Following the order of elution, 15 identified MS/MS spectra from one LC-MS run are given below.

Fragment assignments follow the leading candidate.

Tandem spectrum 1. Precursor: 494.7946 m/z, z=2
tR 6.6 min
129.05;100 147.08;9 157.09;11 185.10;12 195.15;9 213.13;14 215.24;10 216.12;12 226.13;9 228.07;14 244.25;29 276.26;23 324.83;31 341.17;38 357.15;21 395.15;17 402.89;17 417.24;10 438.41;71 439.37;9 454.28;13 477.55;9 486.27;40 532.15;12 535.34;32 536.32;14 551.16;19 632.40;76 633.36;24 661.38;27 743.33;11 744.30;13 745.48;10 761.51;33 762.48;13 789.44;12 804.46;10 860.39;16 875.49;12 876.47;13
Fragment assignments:
129.05	y1-H2O
147.08	y1
226.13	y2-H2O
228.07	b2
244.25	y2
324.83	b6(2+)
341.17	y3
357.15	b3
438.41	y4
439.37	y4 M+1
454.28	b4
486.27	precursor-H2O(2+)
535.34	y5
536.32	y5 M+1
551.16	b5
632.40	y6
633.36	y6 M+1
743.33	y7-H2O
761.51	y7
762.48	y7 M+1
860.39	y8
Possible peptides:
* KVEPPPPPK: secure, 99%

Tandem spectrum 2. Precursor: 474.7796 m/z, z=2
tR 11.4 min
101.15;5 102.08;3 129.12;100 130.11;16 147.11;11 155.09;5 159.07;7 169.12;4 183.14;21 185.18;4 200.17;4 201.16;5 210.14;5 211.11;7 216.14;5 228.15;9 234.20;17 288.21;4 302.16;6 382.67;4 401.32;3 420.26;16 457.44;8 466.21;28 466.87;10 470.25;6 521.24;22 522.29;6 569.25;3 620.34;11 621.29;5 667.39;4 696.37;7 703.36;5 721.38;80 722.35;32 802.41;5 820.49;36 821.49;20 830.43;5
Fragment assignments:
101.15	a1
129.12	y1-H2O
147.11	y1
159.07	imm. W
200.17	a2
210.14	b2-H2O
211.11	b2-NH3
216.14	y2-H2O
228.15	b2
234.20	y2
420.26	y3
521.24	y4
522.29	y4 M+1
620.34	y5
621.29	y5 M+1
703.36	y6-H2O
721.38	y6
722.35	y6 M+1
820.49	y7
821.49	y7 M+1
Possible peptides:
* KVTVTWSK: secure, 99%

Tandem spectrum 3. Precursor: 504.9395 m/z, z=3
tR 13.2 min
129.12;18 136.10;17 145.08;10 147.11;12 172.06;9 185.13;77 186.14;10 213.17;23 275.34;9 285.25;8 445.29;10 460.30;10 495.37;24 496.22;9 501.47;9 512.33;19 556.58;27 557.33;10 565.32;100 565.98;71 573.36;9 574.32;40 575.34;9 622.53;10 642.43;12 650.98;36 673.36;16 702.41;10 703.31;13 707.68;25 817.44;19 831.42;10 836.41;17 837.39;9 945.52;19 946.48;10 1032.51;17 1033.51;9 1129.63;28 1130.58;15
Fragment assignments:
129.12	y1-H2O
147.11	y1
185.13	a2
213.17	b2
275.34	y2
460.30	y4
565.32	y10(2+)
573.36	y5
622.53	y11(2+)
650.98	y12(2+)
702.41	y6
707.68	y13(2+)
831.42	y7
945.52	y8
946.48	y8 M+1
1032.51	y9
1033.51	y9 M+1
1129.63	y10
1130.58	y10 M+1
Possible peptides:
* VLGNPSNEELNAKK: secure, 99%

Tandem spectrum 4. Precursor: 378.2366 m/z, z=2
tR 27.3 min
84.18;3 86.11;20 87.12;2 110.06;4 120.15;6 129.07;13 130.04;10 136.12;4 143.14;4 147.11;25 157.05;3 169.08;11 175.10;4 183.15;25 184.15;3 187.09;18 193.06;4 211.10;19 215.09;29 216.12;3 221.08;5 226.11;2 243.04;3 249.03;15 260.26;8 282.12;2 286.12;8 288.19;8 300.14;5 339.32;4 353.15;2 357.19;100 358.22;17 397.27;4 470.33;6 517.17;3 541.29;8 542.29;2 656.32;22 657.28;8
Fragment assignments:
86.11	imm. L/I
129.07	y1-H2O
147.11	y1
187.09	a2
215.09	b2
260.26	y2
286.12	b3
339.32	y3-H2O
357.19	y3
358.22	y3 M+1
470.33	y4
541.29	y5
542.29	y5 M+1
656.32	y6
657.28	y6 M+1
Possible peptides:
* VDAIPIK: secure, 99%

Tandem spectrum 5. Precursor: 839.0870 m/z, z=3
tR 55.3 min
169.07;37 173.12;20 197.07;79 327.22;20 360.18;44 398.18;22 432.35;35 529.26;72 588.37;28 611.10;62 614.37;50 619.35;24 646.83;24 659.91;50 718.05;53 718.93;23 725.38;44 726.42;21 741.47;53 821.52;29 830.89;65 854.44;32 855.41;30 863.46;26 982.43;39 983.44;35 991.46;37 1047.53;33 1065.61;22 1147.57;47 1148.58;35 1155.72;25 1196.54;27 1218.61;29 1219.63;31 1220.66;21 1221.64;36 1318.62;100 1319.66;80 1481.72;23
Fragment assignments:
197.07	b3(2+)
432.35	b7(2+)
611.10	b10(2+)
619.35	b5
718.05	b12(2+)
725.38	y7
726.42	y7 M+1
854.44	y8
863.46	b7
982.43	y9
1196.54	y11
Possible peptides:
* RVHIIEDLEDVDVQEGSSATFR: probable, 90%

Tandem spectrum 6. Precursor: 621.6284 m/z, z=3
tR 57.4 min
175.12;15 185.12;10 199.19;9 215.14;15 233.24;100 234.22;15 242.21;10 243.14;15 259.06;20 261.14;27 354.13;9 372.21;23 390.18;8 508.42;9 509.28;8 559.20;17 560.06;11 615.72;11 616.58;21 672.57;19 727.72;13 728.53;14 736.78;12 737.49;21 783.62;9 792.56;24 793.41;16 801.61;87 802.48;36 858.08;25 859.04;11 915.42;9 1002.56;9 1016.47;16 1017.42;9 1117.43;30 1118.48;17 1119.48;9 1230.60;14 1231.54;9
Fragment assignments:
233.24	a2
243.14	b2-H2O or y2-H2O
261.14	y2 or b2
372.21	b3-NH3 or y3-H2O
390.18	y3
616.58	y5
728.53	b14-H2O(2+) or b7-NH3
737.49	b14(2+)
801.61	y7
802.48	y7 M+1
915.42	b9
Possible peptides:
* M[+15.9949]LQGELGGIM[+15.9949]GQEPENK: secure, 98%

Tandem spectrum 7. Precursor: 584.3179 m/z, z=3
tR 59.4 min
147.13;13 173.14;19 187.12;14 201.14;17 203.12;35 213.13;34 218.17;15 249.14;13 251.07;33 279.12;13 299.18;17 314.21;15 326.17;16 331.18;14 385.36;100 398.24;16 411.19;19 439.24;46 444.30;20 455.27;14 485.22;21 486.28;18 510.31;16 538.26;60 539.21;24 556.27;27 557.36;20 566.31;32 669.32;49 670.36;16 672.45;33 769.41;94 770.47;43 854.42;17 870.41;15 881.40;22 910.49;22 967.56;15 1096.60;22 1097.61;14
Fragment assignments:
147.13	y1
201.14	y2-NH3
218.17	y2
279.12	y5(2+)
314.21	y3-NH3
331.18	y3
385.36	y7(2+)
411.19	a4
439.24	b4
444.30	y4
510.31	a5
538.26	b5
539.21	b5 M+1
557.36	y5
669.32	b6
670.36	b6 M+1
672.45	y6
769.41	y7
770.47	y7 M+1
870.41	y8
881.40	b8
967.56	y9-H2O
Possible peptides:
* TSIHVMPDTPDILLAK: secure, 99%

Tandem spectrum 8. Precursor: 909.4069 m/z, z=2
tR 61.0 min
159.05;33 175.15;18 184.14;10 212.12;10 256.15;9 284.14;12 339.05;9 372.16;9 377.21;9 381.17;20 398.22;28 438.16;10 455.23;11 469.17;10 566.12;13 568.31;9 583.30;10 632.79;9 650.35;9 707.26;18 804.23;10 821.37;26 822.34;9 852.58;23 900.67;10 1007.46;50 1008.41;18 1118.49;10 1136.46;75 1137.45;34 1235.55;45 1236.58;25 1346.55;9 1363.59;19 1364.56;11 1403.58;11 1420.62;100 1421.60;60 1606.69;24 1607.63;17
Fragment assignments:
159.05	imm. W
175.15	y1
184.14	a2
212.12	b2
377.21	y3
381.17	b3-NH3
398.22	b3
438.16	b4-NH3
455.23	b4
566.12	b5-NH3
583.30	b5
650.35	y5
707.26	y6
821.37	y7
822.34	y7 M+1
852.58	y14(2+)
900.67	precursor-H2O(2+)
1007.46	y8
1008.41	y8 M+1
1118.49	y9-H2O
1136.46	y9
1137.45	y9 M+1
1235.55	y10
1236.58	y10 M+1
1346.55	y11-NH3
1363.59	y11
1364.56	y11 M+1
1403.58	y12-NH3
1420.62	y12
1421.60	y12 M+1
1606.69	y13
1607.63	y13 M+1
Possible peptides:
* NPWGQVEWNGSWSDR: secure, 99%

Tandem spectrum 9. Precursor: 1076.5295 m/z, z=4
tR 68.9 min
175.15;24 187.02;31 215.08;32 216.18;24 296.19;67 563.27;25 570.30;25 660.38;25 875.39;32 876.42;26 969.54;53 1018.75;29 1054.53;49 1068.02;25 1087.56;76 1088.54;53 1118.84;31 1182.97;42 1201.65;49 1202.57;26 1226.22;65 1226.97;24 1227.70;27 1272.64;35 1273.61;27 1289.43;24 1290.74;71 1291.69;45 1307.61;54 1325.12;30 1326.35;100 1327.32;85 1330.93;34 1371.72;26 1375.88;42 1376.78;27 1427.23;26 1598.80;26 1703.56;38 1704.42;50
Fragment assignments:
175.15	y1
187.02	a2
215.08	b2
296.19	b3-H2O
570.30	b7
660.38	y5
875.39	y7
1018.75	y17(2+)
1087.56	y9
1088.54	y9 M+1
1118.84	y19(2+)
1182.97	y20(2+)
1201.65	y10
1202.57	y10 M+1
1226.22	y21(2+)
1272.64	y11
1273.61	y11 M+1
1290.74	y22(2+)
1326.35	y23(2+)
1330.93	y37(3+)
1371.72	y12
1375.88	y24(2+)
1703.56	y30(2+)
Possible peptides:
* LTVAGGAISKPLTDQTVAESQEAVFEC[+57.0215]EVANPDSKGEWLR: probable, 90%

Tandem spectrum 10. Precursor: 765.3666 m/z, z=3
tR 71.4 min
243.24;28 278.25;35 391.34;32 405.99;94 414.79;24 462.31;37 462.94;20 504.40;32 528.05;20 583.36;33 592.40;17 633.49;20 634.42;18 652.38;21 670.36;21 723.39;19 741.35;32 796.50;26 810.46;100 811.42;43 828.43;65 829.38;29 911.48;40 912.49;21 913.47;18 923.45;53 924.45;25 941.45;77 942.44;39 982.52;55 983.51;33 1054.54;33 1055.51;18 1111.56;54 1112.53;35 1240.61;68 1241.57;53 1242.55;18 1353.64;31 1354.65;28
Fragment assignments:
278.25	y2
391.34	y3
414.79	b9(2+)
462.31	b10-H2O(2+)
504.40	y4
528.05	b11(2+)
583.36	b6
592.40	b12(2+)
633.49	y5
652.38	b7-H2O
670.36	b7
723.39	b8-H2O
741.35	b8
796.50	y6
828.43	b9
829.38	b9 M+1
911.48	y7
912.49	y7 M+1
923.45	b10-H2O
924.45	b10-H2O M+1
941.45	b10
942.44	b10 M+1
982.52	y8
983.51	y8 M+1
1054.54	b11
1055.51	b11 M+1
1111.56	y9
1112.53	y9 M+1
1240.61	y10
1241.57	y10 M+1
1353.64	y11
1354.65	y11 M+1
Possible peptides:
* HGETSASASLLEEADYELLMK: secure, 99%

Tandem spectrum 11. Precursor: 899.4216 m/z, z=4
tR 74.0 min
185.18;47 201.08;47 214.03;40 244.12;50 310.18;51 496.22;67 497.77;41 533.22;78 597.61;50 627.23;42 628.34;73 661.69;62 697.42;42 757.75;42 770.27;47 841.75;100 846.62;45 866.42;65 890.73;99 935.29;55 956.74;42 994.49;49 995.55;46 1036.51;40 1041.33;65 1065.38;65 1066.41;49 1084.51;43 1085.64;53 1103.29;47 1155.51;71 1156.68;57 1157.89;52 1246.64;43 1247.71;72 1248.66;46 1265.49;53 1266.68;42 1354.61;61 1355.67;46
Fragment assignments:
244.12	b2
310.18	y2
496.22	y3
497.77	b9(2+)
533.22	b10(2+) or b5-H2O
627.23	y4
661.69	b13(2+)
697.42	b14(2+)
866.42	b8
994.49	b9
1065.38	b10
1066.41	b10 M+1
1084.51	y8
1155.51	y9
1265.49	b12 or y23(2+)
1354.61	y11
1355.67	y11 M+1
Possible peptides:
* DQVAHSEVQAEAGASATLSC[+57.0215]EVAQAQTEVMWYK: secure, 99%

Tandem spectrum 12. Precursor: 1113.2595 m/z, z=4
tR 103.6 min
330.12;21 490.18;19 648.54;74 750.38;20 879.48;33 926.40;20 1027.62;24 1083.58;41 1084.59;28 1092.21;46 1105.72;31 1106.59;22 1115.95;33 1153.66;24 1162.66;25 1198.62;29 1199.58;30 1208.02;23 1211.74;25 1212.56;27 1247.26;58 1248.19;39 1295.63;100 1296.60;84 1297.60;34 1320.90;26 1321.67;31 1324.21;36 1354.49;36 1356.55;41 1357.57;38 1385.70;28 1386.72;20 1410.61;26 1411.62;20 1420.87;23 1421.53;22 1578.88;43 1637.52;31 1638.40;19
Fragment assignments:
490.18	y4
648.54	y11(2+)
750.38	y6
879.48	y7
1083.58	y9
1084.59	y9 M+1
1105.72	b18(2+)
1198.62	y10
1211.74	b20(2+)
1247.26	b21(2+)
1295.63	y11
1296.60	y11 M+1
1320.90	b22(2+) or b34(3+)
1356.55	b23(2+)
1410.61	b11 or y12
1420.87	b24(2+)
Possible peptides:
* LKPESM[+15.9949]YETWEDDM[+15.9949]DGIHIVAFAEEADPDGFEFLETLK: probable, 85%

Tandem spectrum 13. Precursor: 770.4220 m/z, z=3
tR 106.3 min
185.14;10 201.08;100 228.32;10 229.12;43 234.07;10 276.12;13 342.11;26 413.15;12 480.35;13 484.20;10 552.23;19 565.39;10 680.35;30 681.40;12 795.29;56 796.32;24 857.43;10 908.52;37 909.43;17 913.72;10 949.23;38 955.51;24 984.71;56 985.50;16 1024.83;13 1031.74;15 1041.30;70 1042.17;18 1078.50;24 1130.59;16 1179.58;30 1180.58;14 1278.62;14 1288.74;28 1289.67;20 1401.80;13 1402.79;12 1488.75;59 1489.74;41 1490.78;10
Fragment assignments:
201.08	a2
229.12	b2
276.12	y2
342.11	b3
413.15	b4
484.20	b5
552.23	y4
680.35	y5
681.40	y5 M+1
795.29	y6
796.32	y6 M+1
857.43	y15(2+)
908.52	y7
909.43	y7 M+1
913.72	y16(2+)
949.23	y17(2+)
984.71	y18(2+)
1041.30	y19(2+)
1078.50	y9
1130.59	b11
1179.58	y10
1180.58	y10 M+1
1278.62	y11
1288.74	b13
1289.67	b13 M+1
1401.80	b14
1402.79	b14 M+1
1488.75	y13
1489.74	y13 M+1
Possible peptides:
* DILAALSHPLVTGLLDQFETR: secure, 99%

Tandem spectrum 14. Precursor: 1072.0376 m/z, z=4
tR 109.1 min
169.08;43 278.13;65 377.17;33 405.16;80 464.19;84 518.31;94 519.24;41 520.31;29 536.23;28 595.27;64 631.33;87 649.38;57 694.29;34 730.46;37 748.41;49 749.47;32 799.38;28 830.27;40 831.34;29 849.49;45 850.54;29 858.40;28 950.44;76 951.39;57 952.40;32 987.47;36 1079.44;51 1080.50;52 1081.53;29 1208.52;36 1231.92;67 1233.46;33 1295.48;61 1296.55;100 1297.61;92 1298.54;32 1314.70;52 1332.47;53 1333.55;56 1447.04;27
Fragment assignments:
278.13	y2
405.16	b4-H2O
464.19	y3
518.31	b5-H2O
519.24	b5-H2O M+1
536.23	b5
595.27	y4
631.33	b6-H2O
649.38	b6
694.29	y5
730.46	b7-H2O
748.41	b7
849.49	b8
850.54	b8 M+1
950.44	y8
951.39	y8 M+1
1079.44	y9
1208.52	y10
1295.48	y11
1296.55	b23(2+)
1332.47	b24(2+)
Possible peptides:
* EPPVLIVTPLEDQQVFVGDRVEMAVEVSEEGAQVMWMK: probable, 90%

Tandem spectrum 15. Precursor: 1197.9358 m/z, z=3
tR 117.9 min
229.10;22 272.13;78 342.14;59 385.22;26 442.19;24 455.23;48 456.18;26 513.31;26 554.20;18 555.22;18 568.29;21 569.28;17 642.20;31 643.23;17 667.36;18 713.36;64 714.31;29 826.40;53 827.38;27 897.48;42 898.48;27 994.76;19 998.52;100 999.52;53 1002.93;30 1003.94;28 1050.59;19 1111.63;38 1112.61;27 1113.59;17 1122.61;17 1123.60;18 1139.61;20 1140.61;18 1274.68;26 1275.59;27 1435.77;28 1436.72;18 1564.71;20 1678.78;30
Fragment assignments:
229.10	b2
272.13	y2
342.14	b3
385.22	y3
455.23	b4
513.31	y4
568.29	b5
642.20	y5
643.23	y5 M+1
667.36	b6
713.36	y6
714.31	y6 M+1
826.40	y7
827.38	y7 M+1
897.48	y8
898.48	y8 M+1
998.52	y9
999.52	y9 M+1
1002.93	y17(2+)
1050.59	b10-H2O
1111.63	y10
1112.61	y10 M+1
1122.61	b11-NH3
1139.61	b11
1140.61	b11 M+1
1274.68	y11
Possible peptides:
* DLILLVNDTAAVAYDPTENEC[+57.0215]YLTALAEQIPR: secure, 99%

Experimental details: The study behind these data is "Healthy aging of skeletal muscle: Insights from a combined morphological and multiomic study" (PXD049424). Origin (species): Homo sapiens. Label-free proteomic profiling of healthy human skeletal muscle biopsies from two groups, to describe molecular differences in muscle under physiological conditions. The proteomes of the two groups were compared as part of a combined morphological, transcriptomic and proteomic study. Sample conditions: material: skeletal muscle biopsy; clinical group: healthy (no neuromuscular disorder); extract: whole tissue protein lysate, tryptic digest. The peptides result from digestion with trypsin. The measurements used Orbitrap Fusion Lumos as the mass spectrometer and HCD for fragmentation. Fragment m/z values are accurate only to about 0.5.